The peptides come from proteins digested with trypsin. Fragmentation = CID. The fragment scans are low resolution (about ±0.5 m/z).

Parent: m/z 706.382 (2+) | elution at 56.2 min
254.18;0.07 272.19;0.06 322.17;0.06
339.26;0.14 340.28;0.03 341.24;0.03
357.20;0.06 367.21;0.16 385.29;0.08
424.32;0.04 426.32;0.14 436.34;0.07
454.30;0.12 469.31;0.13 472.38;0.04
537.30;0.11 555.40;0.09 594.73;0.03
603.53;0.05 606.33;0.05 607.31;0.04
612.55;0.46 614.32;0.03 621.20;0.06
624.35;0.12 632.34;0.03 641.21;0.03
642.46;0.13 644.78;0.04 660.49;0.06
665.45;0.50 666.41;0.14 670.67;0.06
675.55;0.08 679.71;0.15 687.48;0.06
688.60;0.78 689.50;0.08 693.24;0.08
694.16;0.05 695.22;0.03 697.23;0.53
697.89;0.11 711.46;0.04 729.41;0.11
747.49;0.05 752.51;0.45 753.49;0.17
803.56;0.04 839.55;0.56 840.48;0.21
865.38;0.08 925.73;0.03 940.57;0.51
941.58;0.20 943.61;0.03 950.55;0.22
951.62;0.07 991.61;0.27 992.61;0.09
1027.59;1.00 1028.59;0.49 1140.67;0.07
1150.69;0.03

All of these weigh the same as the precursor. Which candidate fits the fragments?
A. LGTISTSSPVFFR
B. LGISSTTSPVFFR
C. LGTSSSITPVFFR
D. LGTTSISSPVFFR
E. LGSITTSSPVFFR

A fits best. Per candidate, the matched b and y ions number 15 for A, 8 for B, 8 for C, 11 for D and 11 for E.

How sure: firm, 99%
Peaks accounted for: 1027.59 (y9+) | 839.55 (y7+) | 697.23 (prec-H2O++) | 940.57 (y8+) | 665.45 (y5+) | 1028.59 (y9+ isotope) | 612.55 (y11-H2O++) | 752.51 (y6+) | 840.48 (y7+ isotope) | 941.58 (y8+ isotope) | 753.49 (y6+ isotope) | 367.21 (b4-H2O+) | 666.41 (y5+ isotope) | 469.31 (y3+) | 642.46 (b7-H2O+) | 454.30 (b5-H2O+) | 729.41 (b8-H2O+) | 555.40 (b6-H2O+) | 385.29 (b4+) | 254.18 (b3-H2O+) | 1140.67 (y10+) | 322.17 (y2+) | 272.19 (b3+) | 660.49 (b7+) | 747.49 (b8+) | 472.38 (b5+) | 943.61 (b10+)